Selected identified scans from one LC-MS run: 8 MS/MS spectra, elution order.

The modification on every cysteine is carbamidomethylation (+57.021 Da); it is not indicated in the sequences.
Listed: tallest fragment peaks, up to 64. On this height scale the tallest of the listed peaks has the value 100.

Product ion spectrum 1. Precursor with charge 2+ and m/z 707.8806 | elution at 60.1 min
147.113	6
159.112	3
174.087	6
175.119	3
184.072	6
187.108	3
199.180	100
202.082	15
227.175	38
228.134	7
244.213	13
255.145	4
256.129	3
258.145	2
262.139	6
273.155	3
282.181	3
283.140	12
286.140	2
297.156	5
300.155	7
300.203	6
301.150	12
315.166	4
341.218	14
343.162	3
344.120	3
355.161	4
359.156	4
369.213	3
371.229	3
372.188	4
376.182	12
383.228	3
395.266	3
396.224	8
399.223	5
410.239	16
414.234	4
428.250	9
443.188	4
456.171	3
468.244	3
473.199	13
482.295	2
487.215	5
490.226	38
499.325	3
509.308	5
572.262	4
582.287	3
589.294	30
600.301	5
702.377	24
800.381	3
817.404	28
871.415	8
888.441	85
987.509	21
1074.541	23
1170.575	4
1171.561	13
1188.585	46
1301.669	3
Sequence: LINSVADIVNNDK
How sure: very high
Formula: C60H103N17O22; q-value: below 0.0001; Measured neutral mass: 1413.747 Da
Marked peaks: 147.113 -> y1; 159.112 -> int. SV-CO; 174.087 -> int. NS-CO; 184.072 -> int. NS-H2O; 187.108 -> int. SV; 199.180 -> a2; 202.082 -> int. NS; 227.175 -> b2; 228.134 -> int. IN; 258.145 -> int. SVA; 262.139 -> y2; 283.140 -> int. NSV-H2O; 286.140 -> int. VAD; 297.156 -> int. INS-H2O; 300.155 -> int. ADI; 301.150 -> int. NSV; 315.166 -> int. INS; 341.218 -> b3; 344.120 -> int. NND; 359.156 -> y3-NH3; 372.188 -> int. NSVA; 376.182 -> y3; 399.223 -> int. VADI; 410.239 -> b4-H2O; 414.234 -> int. INSV; 428.250 -> b4; 443.188 -> int. VNND; 473.199 -> y4-NH3; 490.226 -> y4; 509.308 -> b5-H2O; 572.262 -> y5-NH3; 589.294 -> y5; 702.377 -> y6; 800.381 -> y7-NH3; 817.404 -> y7; 871.415 -> y8-NH3; 888.441 -> y8; 987.509 -> y9; 1074.541 -> y10; 1170.575 -> y11-H2O; 1171.561 -> y11-NH3; 1188.585 -> y11; 1301.669 -> y12

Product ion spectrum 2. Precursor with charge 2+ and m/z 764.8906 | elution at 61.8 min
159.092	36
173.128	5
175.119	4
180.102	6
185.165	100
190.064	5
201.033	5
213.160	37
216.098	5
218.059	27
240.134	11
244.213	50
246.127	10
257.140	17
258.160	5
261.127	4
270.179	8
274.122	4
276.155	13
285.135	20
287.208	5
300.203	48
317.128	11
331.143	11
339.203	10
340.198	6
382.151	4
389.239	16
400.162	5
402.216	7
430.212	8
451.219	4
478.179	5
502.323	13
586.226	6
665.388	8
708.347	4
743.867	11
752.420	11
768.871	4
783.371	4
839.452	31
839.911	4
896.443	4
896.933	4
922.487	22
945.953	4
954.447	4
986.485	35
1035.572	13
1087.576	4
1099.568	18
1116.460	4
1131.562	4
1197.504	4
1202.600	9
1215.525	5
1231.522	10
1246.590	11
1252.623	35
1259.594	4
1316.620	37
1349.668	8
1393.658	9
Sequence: IVGCIM[Oxidation]SSYLLEK
How sure: very high
Formula: C67H113N15O21S2; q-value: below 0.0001; Measured neutral mass: 1527.767 Da
Marked peaks: 185.165 -> a2; 190.064 -> int. GC-CO; 213.160 -> b2; 218.059 -> int. GC; 246.127 -> int. CI-CO; 261.127 -> int. IM[Oxidation]; 270.179 -> b3; 274.122 -> int. CI; 276.155 -> y2; 317.128 -> int. VGC; 331.143 -> int. GCI; 389.239 -> y3; 402.216 -> a4; 430.212 -> b4; 451.219 -> int. SSYL; 478.179 -> int. GCIM[Oxidation]; 502.323 -> y4; 665.388 -> y5; 708.347 -> y12++; 752.420 -> y6; 839.452 -> y7; 922.487 -> y8-CH4SO; 986.485 -> y8; 1035.572 -> y9-CH4SO; 1099.568 -> y9; 1252.623 -> y11-CH4SO; 1259.594 -> y10; 1316.620 -> y11

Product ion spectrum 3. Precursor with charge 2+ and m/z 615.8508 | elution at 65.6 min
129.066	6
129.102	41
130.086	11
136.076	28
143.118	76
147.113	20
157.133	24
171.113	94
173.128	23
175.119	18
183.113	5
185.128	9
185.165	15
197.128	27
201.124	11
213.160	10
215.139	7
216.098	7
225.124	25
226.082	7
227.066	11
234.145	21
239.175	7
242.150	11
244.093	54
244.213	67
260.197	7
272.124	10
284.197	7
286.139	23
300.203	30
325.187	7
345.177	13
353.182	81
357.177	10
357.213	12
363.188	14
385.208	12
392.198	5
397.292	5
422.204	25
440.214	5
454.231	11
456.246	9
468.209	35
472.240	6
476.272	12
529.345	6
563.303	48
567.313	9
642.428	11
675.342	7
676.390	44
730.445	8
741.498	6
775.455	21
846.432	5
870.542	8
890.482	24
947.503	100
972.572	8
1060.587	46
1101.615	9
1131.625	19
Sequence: VALGDVISIESK
How sure: very high
Formula: C54H95N13O19; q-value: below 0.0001; Measured neutral mass: 1229.687 Da
Marked peaks: 129.102 -> y1-H2O; 130.086 -> y1-NH3; 143.118 -> a2; 147.113 -> y1; 157.133 -> int. AL-CO; 171.113 -> b2; 173.128 -> int. IS-CO; 183.113 -> int. IS-H2O; 185.128 -> int. AL; 185.165 -> int. VI-CO; 201.124 -> int. IS; 213.160 -> int. VI; 234.145 -> y2; 242.150 -> int. ALG; 272.124 -> int. GDV; 284.197 -> b3; 286.139 -> int. LGD; 345.177 -> y3-H2O; 357.177 -> int. ALGD; 363.188 -> y3; 385.208 -> int. LGDV; 456.246 -> b5; 476.272 -> y4; 563.303 -> y5; 676.390 -> y6; 775.455 -> y7; 890.482 -> y8; 947.503 -> y9; 1060.587 -> y10; 1131.625 -> y11

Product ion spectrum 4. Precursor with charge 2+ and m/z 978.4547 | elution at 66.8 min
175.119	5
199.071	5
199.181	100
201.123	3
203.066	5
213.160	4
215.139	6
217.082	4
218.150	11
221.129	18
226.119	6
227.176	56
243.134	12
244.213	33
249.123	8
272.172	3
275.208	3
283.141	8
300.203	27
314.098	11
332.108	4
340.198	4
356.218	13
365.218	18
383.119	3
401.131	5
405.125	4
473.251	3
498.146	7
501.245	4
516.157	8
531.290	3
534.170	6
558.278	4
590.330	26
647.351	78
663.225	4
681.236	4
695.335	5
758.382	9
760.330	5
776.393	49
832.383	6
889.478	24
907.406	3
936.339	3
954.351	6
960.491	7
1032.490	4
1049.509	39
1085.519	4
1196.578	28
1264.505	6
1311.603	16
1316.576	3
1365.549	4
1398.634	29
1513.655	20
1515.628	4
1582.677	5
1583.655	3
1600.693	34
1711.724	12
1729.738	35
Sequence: IIESDSDFCIEGPQFAK
How sure: very high
Formula: C86H130N20O30S; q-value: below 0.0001; Measured neutral mass: 1954.895 Da
Marked peaks: 199.071 -> int. ES-H2O; 199.181 -> a2; 201.123 -> y2-NH3; 203.066 -> int. SD; 215.139 -> int. IE-CO; 217.082 -> int. ES; 218.150 -> y2; 226.119 -> int. PQ; 227.176 -> b2; 243.134 -> int. IE; 283.141 -> int. GPQ; 314.098 -> int. ESD-H2O; 332.108 -> int. ESD; 356.218 -> b3; 365.218 -> y3; 405.125 -> int. SDSD; 558.278 -> b5; 590.330 -> y5; 647.351 -> y6; 758.382 -> y7-H2O; 760.330 -> b7; 776.393 -> y7; 889.478 -> y8; 907.406 -> b8; 1032.490 -> y9-NH3; 1049.509 -> y9; 1196.578 -> y10; 1311.603 -> y11; 1398.634 -> y12; 1513.655 -> y13; 1582.677 -> y14-H2O; 1583.655 -> y14-NH3; 1600.693 -> y14; 1711.724 -> y15-H2O; 1729.738 -> y15

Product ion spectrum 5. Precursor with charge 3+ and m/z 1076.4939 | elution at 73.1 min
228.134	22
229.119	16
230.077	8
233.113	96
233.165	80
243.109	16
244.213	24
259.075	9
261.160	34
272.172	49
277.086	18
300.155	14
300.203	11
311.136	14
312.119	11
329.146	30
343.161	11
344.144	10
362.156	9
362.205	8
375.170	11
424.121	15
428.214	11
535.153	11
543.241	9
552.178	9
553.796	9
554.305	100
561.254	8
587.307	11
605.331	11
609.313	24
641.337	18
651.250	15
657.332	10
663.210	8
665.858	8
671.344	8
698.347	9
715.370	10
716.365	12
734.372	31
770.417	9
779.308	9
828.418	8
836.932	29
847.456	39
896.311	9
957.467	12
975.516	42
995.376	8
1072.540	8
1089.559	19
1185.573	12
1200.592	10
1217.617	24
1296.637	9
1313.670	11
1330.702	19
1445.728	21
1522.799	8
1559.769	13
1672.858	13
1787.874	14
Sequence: FITDKELQNQLDNLDTQQM[Oxidation]EM[Oxidation]VQAEVD
How sure: very high
Formula: C134H215N35O53S2; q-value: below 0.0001; Measured neutral mass: 3226.460 Da
Marked peaks: 228.134 -> int. NL; 229.119 -> int. LD; 230.077 -> int. DN; 233.113 -> y2; 233.165 -> a2; 243.109 -> int. QN; 259.075 -> int. M[Oxidation]E-H2O; 261.160 -> b2; 277.086 -> int. M[Oxidation]E; 300.155 -> int. AEV; 311.136 -> int. QAE-H2O; 329.146 -> int. QAE; 343.161 -> int. LDN; 344.144 -> y3-H2O; 362.156 -> y3; 362.205 -> b3; 375.170 -> int. M[Oxidation]VQ; 424.121 -> int. M[Oxidation]EM[Oxidation]; 428.214 -> int. VQAE; 543.241 -> y5-H2O; 552.178 -> int. QM[Oxidation]EM[Oxidation]; 561.254 -> y5; 605.331 -> b5; 609.313 -> b10++; 665.858 -> b11++; 716.365 -> b6-H2O; 734.372 -> b6; 828.418 -> b14-NH3++; 836.932 -> b14++; 847.456 -> b7; 975.516 -> b8; 1072.540 -> b9-NH3; 1089.559 -> b9; 1200.592 -> b10-NH3; 1217.617 -> b10; 1313.670 -> b11-NH3; 1330.702 -> b11; 1445.728 -> b12; 1559.769 -> b13; 1672.858 -> b14; 1787.874 -> b15

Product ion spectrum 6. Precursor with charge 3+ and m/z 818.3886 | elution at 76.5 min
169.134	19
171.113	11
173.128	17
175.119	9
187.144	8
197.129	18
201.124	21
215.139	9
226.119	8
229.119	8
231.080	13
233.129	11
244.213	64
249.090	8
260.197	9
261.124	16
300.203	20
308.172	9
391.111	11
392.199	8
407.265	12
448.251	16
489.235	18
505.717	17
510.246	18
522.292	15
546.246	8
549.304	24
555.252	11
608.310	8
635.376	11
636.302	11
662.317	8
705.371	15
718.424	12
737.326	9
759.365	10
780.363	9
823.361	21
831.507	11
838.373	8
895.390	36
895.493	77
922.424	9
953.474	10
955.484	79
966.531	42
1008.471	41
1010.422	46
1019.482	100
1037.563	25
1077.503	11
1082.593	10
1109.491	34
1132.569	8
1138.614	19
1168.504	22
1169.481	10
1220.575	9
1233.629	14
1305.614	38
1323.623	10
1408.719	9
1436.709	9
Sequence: GLGNHATEDLCM[Oxidation]TAAPYIDFLK
How sure: very high
Formula: C107H165N27O35S2; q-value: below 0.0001; Measured neutral mass: 2452.144 Da
Marked peaks: 171.113 -> b2; 260.197 -> y2; 407.265 -> y3; 448.251 -> y7++; 489.235 -> int. PYID; 522.292 -> y4; 635.376 -> y5; 636.302 -> int. PYIDF; 780.363 -> b8; 895.390 -> b9; 895.493 -> y7; 966.531 -> y8; 1008.471 -> b10; 1037.563 -> y9; 1138.614 -> y10; 1168.504 -> b11

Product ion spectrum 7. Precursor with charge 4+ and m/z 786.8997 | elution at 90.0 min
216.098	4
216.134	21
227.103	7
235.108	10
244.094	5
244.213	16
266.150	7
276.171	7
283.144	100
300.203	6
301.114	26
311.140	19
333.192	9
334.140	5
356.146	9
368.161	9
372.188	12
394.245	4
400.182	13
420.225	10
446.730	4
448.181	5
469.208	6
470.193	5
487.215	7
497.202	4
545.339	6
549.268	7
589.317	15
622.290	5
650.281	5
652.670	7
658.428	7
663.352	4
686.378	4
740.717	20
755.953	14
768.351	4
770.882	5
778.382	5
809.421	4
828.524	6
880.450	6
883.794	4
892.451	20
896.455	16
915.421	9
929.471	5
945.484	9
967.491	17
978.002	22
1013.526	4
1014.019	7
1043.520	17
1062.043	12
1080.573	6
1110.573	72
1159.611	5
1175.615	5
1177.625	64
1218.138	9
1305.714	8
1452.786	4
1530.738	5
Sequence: YFGENVSKPPAPEEFFKPLASFIESWK
How sure: very high
Formula: C152H214N32O41; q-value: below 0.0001; Measured neutral mass: 3143.570 Da
Marked peaks: 216.098 -> int. EN-CO; 216.134 -> int. SK; 227.103 -> int. PE; 235.108 -> int. SF; 244.094 -> int. EN; 266.150 -> int. PPA; 276.171 -> int. FK; 283.144 -> a2; 301.114 -> int. GEN; 311.140 -> b2; 333.192 -> y2; 334.140 -> int. FGE; 356.146 -> int. PEE; 368.161 -> b3; 394.245 -> int. KPPA; 400.182 -> int. GENV; 420.225 -> y3; 448.181 -> int. FGEN; 469.208 -> a4; 497.202 -> b4; 549.268 -> y4; 589.317 -> y10++; 650.281 -> int. PEEFF; 740.717 -> y19+++; 778.382 -> int. PEEFFK; 809.421 -> y6; 896.455 -> y7; 929.471 -> y15++; 945.484 -> y25+++; 967.491 -> y8; 978.002 -> y16++; 1013.526 -> y17++; 1062.043 -> y18++; 1080.573 -> y9; 1110.573 -> y19++; 1159.611 -> y10-H2O; 1177.625 -> y10; 1218.138 -> y21++; 1305.714 -> y11; 1452.786 -> y12

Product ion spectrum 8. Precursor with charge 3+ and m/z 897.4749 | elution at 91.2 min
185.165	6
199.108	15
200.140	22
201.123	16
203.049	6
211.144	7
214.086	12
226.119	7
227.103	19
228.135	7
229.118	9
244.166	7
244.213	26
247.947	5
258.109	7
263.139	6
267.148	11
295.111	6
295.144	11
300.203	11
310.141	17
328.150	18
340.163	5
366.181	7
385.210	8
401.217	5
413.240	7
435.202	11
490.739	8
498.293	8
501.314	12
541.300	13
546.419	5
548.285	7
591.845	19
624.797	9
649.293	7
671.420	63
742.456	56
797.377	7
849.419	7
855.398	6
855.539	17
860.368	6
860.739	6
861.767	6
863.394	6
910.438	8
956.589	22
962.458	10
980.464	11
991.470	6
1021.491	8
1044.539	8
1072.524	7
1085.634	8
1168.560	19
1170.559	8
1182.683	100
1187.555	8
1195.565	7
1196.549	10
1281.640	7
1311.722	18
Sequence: FFASIVDEAAQSLEPETLAGIINVR
How sure: high
Formula: C121H192N30O39; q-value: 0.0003; Measured neutral mass: 2689.403 Da
Marked peaks: 199.108 -> int. EP-CO; 200.140 -> int. IN-CO; 201.123 -> int. SI; 227.103 -> int. EP; 228.135 -> int. IN; 267.148 -> a2; 295.144 -> b2; 310.141 -> int. PET-H2O; 328.150 -> int. PET; 366.181 -> b3; 435.202 -> b4-H2O; 501.314 -> y4; 548.285 -> b5-H2O; 591.845 -> y11++; 671.420 -> y6; 742.456 -> y7; 855.539 -> y8; 956.589 -> y9; 962.458 -> b9-H2O; 980.464 -> b9; 1085.634 -> y10; 1182.683 -> y11; 1311.722 -> y12

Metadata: Sample origin: Entamoeba histolytica HM-1:IMSS. The study asks which proteins bind the Rho small GTPase EhRacM, a negative regulator of macropinocytosis in Entamoeba histolytica. HA-tagged EhRacM and an empty HA vector (mock) were expressed in trophozoites, crosslinked, and immunoprecipitated with anti-HA. Three independent co-IP pairs were analysed by shotgun proteomics. The sample: strain: HM-1:IMSS; material: trophozoites; genotype: empty vector (pEhEx-HA mock); treatment: DSP crosslinking; medium: BIS medium; extract: anti-HA co-immunoprecipitation eluate. Protease: trypsin. MS/MS acquired on Orbitrap Fusion Lumos.